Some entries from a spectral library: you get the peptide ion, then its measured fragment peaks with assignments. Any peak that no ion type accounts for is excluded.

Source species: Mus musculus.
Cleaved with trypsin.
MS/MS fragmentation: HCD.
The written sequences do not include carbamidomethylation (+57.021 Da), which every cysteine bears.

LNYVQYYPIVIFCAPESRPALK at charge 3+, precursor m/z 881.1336
183.15 18 PI-CO internal
200.14 9 a2
211.11 12 b2-NH3
211.14 18 PI internal
228.13 100 b2
278.11 10 NY internal
292.13 12 QY internal
310.21 24 PIV internal
377.18 8 NYV internal
391.20 74 b3
455.19 17 QYY internal
671.42 10 y6
744.40 9 y13++
849.47 57 y15++
897.52 55 y8
931.00 34 y16++
968.55 26 y9
1012.54 20 y17++
1068.05 14 y18-NH3++
1076.56 19 y18++
1126.10 9 y19++
1128.58 36 y10
1275.65 57 y11
1388.73 47 y12
1487.80 18 y13
1697.94 38 y15
Confidence: 99%

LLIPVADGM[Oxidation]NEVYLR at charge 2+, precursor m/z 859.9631
136.08 50 Y immonium
175.12 42 y1
199.18 62 a2
227.18 100 b2
268.17 22 PVA internal
288.20 15 y2
383.19 17 PVAD internal
451.27 17 y3
550.33 11 y4
658.33 20 y12-CH4SO++
690.33 75 y12++
746.87 10 y13++
793.41 9 y6
997.47 15 y8
1112.50 20 y9
1183.54 46 y10
1282.60 8 y11
1315.67 46 y12-CH4SO
1379.66 52 y12
Confidence: 99%

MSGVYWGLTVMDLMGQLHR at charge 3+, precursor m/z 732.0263
159.09 53 W immonium
175.12 94 y1
191.08 26 a2
219.08 29 b2
258.09 46 b3-H2O
276.10 42 b3
312.18 27 y2
407.17 30 YWG internal
610.34 66 y5
724.35 26 y6-NH3
741.38 58 y6
854.46 71 y7
969.50 64 y8
1100.53 100 y9
1199.59 47 y10
1300.66 60 y11
1470.74 33 y13
Confidence: 99%

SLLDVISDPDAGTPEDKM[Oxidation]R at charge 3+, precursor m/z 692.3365
173.13 100 a2
175.12 13 y1
201.12 50 b2
429.23 12 b4
584.78 11 y11-CH4SO++
616.78 33 y11++
717.81 15 y13++
727.37 8 y6-CH4SO
774.35 16 y14++
791.37 21 y6
881.40 6 y16++
949.44 9 y8
1168.55 9 y11-CH4SO
1183.57 18 b12
1232.56 16 y11
Confidence: 99%